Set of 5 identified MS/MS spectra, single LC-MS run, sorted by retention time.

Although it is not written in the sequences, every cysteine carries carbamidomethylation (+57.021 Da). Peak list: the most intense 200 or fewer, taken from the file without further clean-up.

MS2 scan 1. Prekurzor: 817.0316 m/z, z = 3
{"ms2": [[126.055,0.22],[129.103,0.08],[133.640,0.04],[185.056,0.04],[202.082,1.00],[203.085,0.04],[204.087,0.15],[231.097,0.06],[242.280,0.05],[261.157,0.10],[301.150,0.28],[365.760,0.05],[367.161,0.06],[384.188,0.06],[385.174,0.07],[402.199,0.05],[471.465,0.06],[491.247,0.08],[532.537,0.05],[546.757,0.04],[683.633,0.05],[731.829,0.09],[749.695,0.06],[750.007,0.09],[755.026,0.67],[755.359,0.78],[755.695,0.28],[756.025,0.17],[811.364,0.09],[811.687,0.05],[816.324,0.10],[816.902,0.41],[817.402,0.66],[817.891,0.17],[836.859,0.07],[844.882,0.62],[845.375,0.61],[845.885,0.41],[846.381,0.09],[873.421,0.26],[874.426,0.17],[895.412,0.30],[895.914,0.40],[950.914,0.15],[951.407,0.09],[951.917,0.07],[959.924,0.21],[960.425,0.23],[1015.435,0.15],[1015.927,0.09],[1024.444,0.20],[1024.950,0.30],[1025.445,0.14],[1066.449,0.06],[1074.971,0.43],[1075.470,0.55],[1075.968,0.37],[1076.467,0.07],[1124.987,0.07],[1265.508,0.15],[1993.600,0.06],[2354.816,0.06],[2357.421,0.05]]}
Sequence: SNVTEETPEGEEHHPVADTENK, high, 90%
Explained intensity: 54% | Observed mass: 2448.073 Da
Fragment annotation: 129.103 (y1-H2O+); 185.056 (b2-NH3+); 202.082 (b2+); 203.085 (b2+ isotope); 231.097 (int(TE)); 261.157 (y2+); 301.150 (b3+); 384.188 (b4-H2O+); 385.174 (b4-NH3+); 402.199 (b4+); 491.247 (y4+); 731.829 (y13++); 750.007 (y20+++); 811.364 (parent-NH3+++); 844.882 (y15++); 873.421 (y8+); 874.426 (y8+ isotope); 895.412 (y16++); 895.914 (y16++ isotope); 950.914 (y17-H2O++); 951.407 (y17-H2O++ isotope); 951.917 (y17-H2O++ 2nd isotope); 959.924 (y17++); 960.425 (y17++ isotope); 1015.435 (y18-H2O++); 1024.444 (y18++); 1024.950 (y18++ isotope); 1025.445 (y18++ 2nd isotope); 1066.449 (y19-NH3++); 1074.971 (y19++); 1075.470 (y19++ isotope); 1075.968 (y19++ 2nd isotope); 1076.467 (y19++ 3rd isotope)

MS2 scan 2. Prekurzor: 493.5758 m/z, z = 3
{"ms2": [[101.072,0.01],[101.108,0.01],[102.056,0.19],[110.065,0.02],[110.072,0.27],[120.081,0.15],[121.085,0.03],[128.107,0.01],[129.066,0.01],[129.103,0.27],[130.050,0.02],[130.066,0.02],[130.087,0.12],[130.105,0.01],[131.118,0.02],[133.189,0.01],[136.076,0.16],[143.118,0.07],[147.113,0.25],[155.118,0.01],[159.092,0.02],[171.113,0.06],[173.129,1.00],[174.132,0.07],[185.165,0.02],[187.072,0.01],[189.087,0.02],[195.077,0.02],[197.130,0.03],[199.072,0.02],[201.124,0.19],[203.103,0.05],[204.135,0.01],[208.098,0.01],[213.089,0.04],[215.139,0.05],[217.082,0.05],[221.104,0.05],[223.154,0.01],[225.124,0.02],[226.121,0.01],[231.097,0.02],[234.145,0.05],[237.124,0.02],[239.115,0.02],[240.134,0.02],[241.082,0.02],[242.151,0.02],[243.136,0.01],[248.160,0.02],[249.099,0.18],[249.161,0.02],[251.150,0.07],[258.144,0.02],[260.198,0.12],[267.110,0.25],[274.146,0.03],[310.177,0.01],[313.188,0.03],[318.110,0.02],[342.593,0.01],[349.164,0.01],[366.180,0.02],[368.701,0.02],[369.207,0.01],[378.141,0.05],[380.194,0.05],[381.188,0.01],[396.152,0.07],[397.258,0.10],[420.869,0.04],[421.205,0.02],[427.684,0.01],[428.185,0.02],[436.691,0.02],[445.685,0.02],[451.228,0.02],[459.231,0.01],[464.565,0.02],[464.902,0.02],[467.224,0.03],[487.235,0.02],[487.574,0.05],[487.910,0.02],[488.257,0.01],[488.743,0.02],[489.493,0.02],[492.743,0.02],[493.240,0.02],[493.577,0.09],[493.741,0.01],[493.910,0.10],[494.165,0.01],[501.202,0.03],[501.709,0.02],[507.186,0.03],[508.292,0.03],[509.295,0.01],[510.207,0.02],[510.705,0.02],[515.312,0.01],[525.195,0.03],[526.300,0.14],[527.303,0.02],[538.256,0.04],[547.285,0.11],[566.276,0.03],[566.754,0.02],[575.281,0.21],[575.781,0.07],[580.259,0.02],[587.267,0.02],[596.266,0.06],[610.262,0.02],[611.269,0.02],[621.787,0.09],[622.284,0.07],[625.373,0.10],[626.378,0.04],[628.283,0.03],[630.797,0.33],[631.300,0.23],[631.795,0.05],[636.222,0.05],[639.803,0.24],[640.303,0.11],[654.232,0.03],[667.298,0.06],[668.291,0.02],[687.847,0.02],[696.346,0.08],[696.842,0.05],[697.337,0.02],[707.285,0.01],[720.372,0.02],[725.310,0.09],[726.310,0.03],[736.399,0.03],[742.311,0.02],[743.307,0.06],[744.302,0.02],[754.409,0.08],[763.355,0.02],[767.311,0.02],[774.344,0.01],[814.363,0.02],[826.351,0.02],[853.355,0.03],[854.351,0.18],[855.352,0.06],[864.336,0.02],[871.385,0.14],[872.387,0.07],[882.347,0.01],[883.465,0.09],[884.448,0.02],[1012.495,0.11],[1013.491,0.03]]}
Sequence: SLEHEEEVEHLK, very high, 99%
Explained intensity: 69% | Observed mass: 1477.706 Da
Fragment annotation: 101.108 (imm. K); 102.056 (imm. E); 110.072 (imm. H); 129.103 (y1-H2O+); 130.087 (y1-NH3+); 147.113 (y1+); 173.129 (a2+); 174.132 (a2+ isotope); 201.124 (b2+); 215.139 (int(LE-CO)); 223.154 (int(HL-CO)); 225.124 (int(LE-H2O)); 239.115 (int(EH-CO)); 243.136 (int(LE)); 249.099 (int(EH-H2O)); 251.150 (int(HL)); 260.198 (y2+); 267.110 (int(EH)); 313.188 (y5++); 366.180 (int(VEH)); 368.701 (y6-H2O++); 378.141 (int(EHE-H2O)); 380.194 (int(LEH)); 396.152 (int(EHE)); 397.258 (y3+); 427.684 (b7++); 464.565 (y11+++); 464.902 (y11+++ isotope); 467.224 (b4+); 487.574 (parent-H2O+++); 487.910 (parent-H2O+++ isotope); 493.577 (parent+++); 493.910 (parent+++ isotope); 508.292 (y4-H2O+); 509.295 (y4-H2O+ isotope); 525.195 (int(EHEE)); 526.300 (y4+); 527.303 (y4+ isotope); 566.276 (y9-H2O++); 575.281 (y9++); 575.781 (y9++ isotope); 596.266 (b5+); 610.262 (b10++); 625.373 (y5+); 626.378 (y5+ isotope); 630.797 (y10-H2O++); 631.300 (y10-H2O++ isotope); 639.803 (y10++); 640.303 (y10++ isotope); 696.346 (y11++); 696.842 (y11++ isotope); 725.310 (b6+); 726.310 (b6+ isotope); 736.399 (y6-H2O+); 754.409 (y6+); 854.351 (b7+); 855.352 (b7+ isotope); 883.465 (y7+); 1012.495 (y8+); 1013.491 (y8+ isotope)

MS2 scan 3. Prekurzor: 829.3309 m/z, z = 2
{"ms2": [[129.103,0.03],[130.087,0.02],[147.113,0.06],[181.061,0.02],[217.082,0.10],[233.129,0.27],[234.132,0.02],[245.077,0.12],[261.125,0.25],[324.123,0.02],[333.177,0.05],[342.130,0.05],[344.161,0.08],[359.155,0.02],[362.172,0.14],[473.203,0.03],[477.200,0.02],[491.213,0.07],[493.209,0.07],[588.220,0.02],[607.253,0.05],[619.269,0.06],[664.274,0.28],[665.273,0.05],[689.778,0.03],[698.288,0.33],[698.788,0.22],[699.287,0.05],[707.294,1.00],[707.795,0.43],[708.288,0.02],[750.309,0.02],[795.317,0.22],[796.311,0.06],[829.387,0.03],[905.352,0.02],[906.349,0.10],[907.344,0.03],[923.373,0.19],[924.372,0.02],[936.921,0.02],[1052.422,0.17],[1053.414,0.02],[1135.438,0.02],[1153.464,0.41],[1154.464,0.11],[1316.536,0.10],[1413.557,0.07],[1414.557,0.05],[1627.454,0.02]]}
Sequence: DEPYTEQMGNCGEK, very high, 99%
Explained intensity: 90% | Observed mass: 1656.647 Da
Fragment annotation: 129.103 (y1-H2O+); 130.087 (y1-NH3+); 147.113 (y1+); 217.082 (a2+); 233.129 (int(PY-CO)); 234.132 (int(PY-CO) isotope); 245.077 (b2+); 261.125 (int(PY)); 324.123 (b3-H2O+); 333.177 (y3+); 342.130 (b3+); 344.161 (int(PYT-H2O)); 359.155 (int(TEQ)); 362.172 (int(PYT)); 491.213 (int(EPYT)); 493.209 (y4+); 607.253 (y5+); 664.274 (y6+); 665.273 (y6+ isotope); 698.288 (y12-H2O++); 698.788 (y12-H2O++ isotope); 699.287 (y12-H2O++ 2nd isotope); 707.294 (y12++); 707.795 (y12++ isotope); 795.317 (y7+); 906.349 (y8-NH3+); 923.373 (y8+); 924.372 (y8+ isotope); 1052.422 (y9+); 1153.464 (y10+); 1154.464 (y10+ isotope); 1316.536 (y11+)

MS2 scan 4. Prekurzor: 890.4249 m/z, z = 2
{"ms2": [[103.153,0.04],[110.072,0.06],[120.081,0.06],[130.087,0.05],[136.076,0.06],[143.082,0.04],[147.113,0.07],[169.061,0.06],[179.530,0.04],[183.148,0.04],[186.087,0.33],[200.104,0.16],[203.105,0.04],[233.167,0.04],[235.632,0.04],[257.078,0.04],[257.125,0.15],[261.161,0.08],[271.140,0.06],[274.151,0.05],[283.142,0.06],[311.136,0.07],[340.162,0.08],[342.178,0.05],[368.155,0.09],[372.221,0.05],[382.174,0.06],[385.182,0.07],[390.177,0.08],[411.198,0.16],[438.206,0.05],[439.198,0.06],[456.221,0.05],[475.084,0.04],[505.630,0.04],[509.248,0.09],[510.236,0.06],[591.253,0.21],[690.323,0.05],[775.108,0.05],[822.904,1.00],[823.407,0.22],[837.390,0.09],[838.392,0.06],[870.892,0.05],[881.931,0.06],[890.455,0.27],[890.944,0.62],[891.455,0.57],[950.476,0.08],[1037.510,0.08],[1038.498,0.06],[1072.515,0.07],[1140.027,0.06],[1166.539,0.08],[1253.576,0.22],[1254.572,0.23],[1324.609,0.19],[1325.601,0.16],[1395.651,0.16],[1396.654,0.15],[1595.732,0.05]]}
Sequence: GQAGAAASESLFVSNHAY, very high, 99%
Explained intensity: 47% | Observed mass: 1778.835 Da
Fragment annotation: 110.072 (imm. H); 120.081 (imm. F); 136.076 (imm. Y); 143.082 (int(AA)); 169.061 (b2-NH3+); 186.087 (b2+); 200.104 (int(QA)); 233.167 (int(LF-CO)); 257.125 (b3+); 261.161 (int(LF)); 271.140 (int(AGAA)); 368.155 (b5-NH3+); 385.182 (b5+); 390.177 (y3+); 438.206 (b6-H2O+); 439.198 (b6-NH3+); 456.221 (b6+); 509.248 (b7-H2O+); 510.236 (b7-NH3+); 591.253 (y5+); 690.323 (y6+); 837.390 (y7+); 838.392 (y7+ isotope); 950.476 (y8+); 1037.510 (y9+); 1072.515 (b12-H2O+); 1166.539 (y10+); 1253.576 (y11+); 1254.572 (y11+ isotope); 1324.609 (y12+); 1325.601 (y12+ isotope); 1395.651 (y13+); 1396.654 (y13+ isotope)

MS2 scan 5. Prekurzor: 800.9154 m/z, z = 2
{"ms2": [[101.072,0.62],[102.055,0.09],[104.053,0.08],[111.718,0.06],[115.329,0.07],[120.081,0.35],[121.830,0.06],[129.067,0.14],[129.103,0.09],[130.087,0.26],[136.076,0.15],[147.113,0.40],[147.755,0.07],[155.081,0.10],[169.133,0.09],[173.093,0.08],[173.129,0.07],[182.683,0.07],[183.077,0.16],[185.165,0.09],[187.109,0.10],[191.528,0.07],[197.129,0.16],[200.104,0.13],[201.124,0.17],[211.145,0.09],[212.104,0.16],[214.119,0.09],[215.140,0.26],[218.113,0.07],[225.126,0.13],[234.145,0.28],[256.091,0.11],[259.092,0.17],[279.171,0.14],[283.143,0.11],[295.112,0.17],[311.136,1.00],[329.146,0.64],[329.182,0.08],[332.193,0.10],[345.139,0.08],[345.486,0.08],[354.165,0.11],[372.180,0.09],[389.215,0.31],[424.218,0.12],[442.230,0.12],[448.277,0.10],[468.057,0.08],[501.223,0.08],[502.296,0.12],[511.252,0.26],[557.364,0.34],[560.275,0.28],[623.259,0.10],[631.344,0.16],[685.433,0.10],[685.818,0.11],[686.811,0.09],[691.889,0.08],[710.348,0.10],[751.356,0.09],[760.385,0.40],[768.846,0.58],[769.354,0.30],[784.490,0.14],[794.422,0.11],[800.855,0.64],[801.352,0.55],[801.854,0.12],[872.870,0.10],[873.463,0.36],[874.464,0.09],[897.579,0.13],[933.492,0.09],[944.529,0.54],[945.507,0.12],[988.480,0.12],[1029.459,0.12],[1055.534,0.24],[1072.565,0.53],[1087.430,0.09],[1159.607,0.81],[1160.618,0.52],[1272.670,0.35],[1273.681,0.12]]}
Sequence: EAQLSQALEELGGQK, very high, 99%
Explained intensity: 50% | Observed mass: 1599.816 Da
Fragment annotation: 101.072 (imm. Q); 102.055 (a1+); 129.103 (y1-H2O+); 130.087 (y1-NH3+); 147.113 (y1+); 173.093 (a2+); 173.129 (int(LS-CO)); 183.077 (b2-H2O+); 200.104 (int(AQ)); 201.124 (int(LS)); 259.092 (int(EE)); 311.136 (b3-H2O+); 329.146 (b3+); 329.182 (int(QLS)); 332.193 (y3+); 372.180 (y7-NH3++); 389.215 (y4+); 424.218 (b4-H2O+); 442.230 (b4+); 502.296 (y5+); 511.252 (b5-H2O+); 631.344 (y6+); 710.348 (b7-H2O+); 760.385 (y7+); 873.463 (y8+); 874.464 (y8+ isotope); 1055.534 (y10-NH3+); 1072.565 (y10+); 1159.607 (y11+); 1160.618 (y11+ isotope); 1272.670 (y12+); 1273.681 (y12+ isotope)

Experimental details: Taxonomy: Homo sapiens. Recorded for this sample: material: colorectal tissue, microdissected cells (FFPE); clinical group: adenoma. Fragmentation mode: HCD.